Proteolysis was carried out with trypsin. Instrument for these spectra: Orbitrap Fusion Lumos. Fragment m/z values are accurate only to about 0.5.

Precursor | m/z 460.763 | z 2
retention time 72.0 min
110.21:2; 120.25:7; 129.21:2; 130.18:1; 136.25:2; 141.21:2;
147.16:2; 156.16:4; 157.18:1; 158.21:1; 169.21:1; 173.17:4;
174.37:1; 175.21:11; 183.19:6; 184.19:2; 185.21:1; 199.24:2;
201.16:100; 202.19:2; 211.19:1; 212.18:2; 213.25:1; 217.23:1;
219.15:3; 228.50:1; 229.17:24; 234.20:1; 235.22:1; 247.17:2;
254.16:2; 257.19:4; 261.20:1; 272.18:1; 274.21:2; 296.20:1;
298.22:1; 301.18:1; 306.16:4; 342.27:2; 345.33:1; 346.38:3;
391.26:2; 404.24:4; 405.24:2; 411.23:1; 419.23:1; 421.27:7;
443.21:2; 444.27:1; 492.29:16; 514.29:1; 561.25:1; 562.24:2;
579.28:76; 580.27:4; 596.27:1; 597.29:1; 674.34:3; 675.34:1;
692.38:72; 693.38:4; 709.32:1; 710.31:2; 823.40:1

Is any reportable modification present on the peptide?
The answer is no.

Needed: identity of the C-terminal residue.
Arginine, R.

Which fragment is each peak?
175.21: y1+ | 274.21: y2+ | 421.27: y3+ | 492.29: y4+ | 579.28: y5+ | 692.38: y6+ | 229.17: b2+ | 342.27: b3+ | 257.19: y2-NH3+ | 404.24: y3-NH3+ | 674.34: y6-H2O+ | 201.16: a2+ | 580.27: y5+ isotope | 675.34: y6-H2O+ isotope | 693.38: y6+ isotope

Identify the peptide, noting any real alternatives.
DIISAFVR [99%]

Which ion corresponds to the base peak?
Assignment for m/z 201.16: a2+, i.e. the first 2 residues (DI), charge 1+, minus CO.

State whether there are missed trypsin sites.
None.